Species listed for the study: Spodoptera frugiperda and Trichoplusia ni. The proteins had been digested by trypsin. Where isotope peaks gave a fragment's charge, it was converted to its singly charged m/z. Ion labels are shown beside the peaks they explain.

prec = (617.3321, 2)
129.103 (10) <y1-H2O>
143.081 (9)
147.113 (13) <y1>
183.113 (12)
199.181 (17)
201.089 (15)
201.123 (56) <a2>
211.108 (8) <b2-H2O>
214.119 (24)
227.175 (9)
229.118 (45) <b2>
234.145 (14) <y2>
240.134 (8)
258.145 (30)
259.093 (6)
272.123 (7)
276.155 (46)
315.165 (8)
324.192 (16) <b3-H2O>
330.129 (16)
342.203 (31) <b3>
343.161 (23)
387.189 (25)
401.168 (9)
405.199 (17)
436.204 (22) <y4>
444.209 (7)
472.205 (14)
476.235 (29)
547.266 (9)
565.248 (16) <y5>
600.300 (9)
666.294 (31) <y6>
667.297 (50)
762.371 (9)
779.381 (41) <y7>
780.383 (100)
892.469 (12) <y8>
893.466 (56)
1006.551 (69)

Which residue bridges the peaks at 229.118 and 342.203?
Measured gap 113.085 versus residue mass 113.084: a match to leucine or isoleucine (L/I).

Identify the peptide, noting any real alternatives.
EVLILTESDSK (secure, 99%)

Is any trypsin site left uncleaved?
None were missed.

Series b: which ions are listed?
b2 and b3.

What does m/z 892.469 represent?
At m/z 892.469 the ion is y8, which denotes the last 8 residues (ILTESDSK), charge 1+.

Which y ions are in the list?
y1, y2, y4, y5, y6, y7 and y8.